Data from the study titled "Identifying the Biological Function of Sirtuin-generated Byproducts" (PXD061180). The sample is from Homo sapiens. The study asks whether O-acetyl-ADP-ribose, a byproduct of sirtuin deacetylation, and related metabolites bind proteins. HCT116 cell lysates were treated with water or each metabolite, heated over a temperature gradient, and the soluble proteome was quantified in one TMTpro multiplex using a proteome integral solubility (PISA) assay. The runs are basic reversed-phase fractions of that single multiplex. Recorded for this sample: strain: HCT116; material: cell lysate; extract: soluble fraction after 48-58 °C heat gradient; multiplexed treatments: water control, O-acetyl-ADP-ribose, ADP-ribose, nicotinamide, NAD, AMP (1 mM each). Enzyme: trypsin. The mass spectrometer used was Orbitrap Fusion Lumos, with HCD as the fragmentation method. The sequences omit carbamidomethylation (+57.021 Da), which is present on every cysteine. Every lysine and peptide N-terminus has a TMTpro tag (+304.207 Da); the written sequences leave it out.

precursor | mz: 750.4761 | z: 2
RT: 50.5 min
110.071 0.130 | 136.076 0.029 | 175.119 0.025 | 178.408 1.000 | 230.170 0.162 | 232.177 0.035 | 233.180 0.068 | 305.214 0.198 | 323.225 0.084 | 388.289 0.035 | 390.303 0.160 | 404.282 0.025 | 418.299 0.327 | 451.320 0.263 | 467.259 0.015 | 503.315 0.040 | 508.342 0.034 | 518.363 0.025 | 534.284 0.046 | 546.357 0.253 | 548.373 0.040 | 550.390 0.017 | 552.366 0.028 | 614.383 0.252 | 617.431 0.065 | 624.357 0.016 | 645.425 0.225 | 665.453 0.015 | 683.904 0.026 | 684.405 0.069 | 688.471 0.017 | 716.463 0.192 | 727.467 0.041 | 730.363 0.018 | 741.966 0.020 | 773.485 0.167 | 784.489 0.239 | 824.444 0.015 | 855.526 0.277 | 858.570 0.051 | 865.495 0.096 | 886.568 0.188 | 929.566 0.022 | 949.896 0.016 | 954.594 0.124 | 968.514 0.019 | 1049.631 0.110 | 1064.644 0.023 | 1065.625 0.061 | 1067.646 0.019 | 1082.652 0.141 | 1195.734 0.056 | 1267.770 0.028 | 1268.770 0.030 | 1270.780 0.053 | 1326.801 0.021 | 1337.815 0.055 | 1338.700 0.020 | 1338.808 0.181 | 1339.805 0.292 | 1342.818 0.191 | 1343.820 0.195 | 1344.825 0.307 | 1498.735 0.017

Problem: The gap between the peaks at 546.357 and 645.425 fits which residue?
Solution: Spacing 99.068 -> valine (V), residue mass 99.068.

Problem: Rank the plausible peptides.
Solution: IQVAGIYK, 99%

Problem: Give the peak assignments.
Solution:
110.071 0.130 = ? | 136.076 0.029 = Imm-Y | 175.119 0.025 = ? | 178.408 1.000 = ? | 230.170 0.162 = ? | 232.177 0.035 = ? | 233.180 0.068 = ? | 305.214 0.198 = whole tag | 323.225 0.084 = ? | 388.289 0.035 = ? | 390.303 0.160 = a1 | 404.282 0.025 = ? | 418.299 0.327 = b1 | 451.320 0.263 = y1 | 467.259 0.015 = ? | 503.315 0.040 = ? | 508.342 0.034 = ? | 518.363 0.025 = a2 | 534.284 0.046 = ? | 546.357 0.253 = b2 | 548.373 0.040 = ? | 550.390 0.017 = ? | 552.366 0.028 = ? | 614.383 0.252 = y2 | 617.431 0.065 = a3 | 624.357 0.016 = ? | 645.425 0.225 = b3 | 665.453 0.015 = ? | 683.904 0.026 = ? | 684.405 0.069 = ? | 688.471 0.017 = a4 | 716.463 0.192 = b4 | 727.467 0.041 = y3 | 730.363 0.018 = ? | 741.966 0.020 = prec-NH3(2+) | 773.485 0.167 = b5 | 784.489 0.239 = y4 | 824.444 0.015 = ? | 855.526 0.277 = y5 | 858.570 0.051 = a6 | 865.495 0.096 = ? | 886.568 0.188 = b6 | 929.566 0.022 = ? | 949.896 0.016 = ? | 954.594 0.124 = y6 | 968.514 0.019 = ? | 1049.631 0.110 = b7 | 1064.644 0.023 = ? | 1065.625 0.061 = y7-NH3 | 1067.646 0.019 = ? | 1082.652 0.141 = y7 | 1195.734 0.056 = ? | 1267.770 0.028 = ? | 1268.770 0.030 = ? | 1270.780 0.053 = ? | 1326.801 0.021 = ? | 1337.815 0.055 = ? | 1338.700 0.020 = ? | 1338.808 0.181 = ? | 1339.805 0.292 = ? | 1342.818 0.191 = ? | 1343.820 0.195 = ? | 1344.825 0.307 = ? | 1498.735 0.017 = ?

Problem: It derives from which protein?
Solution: Breast cancer metastasis-suppressor 1 (BRMS1, Q9HCU9), residues 116 to 123.

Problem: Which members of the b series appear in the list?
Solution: b1, b2, b3, b4, b5, b6 and b7.

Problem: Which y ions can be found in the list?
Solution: y1, y2, y3, y4, y5, y6 and y7.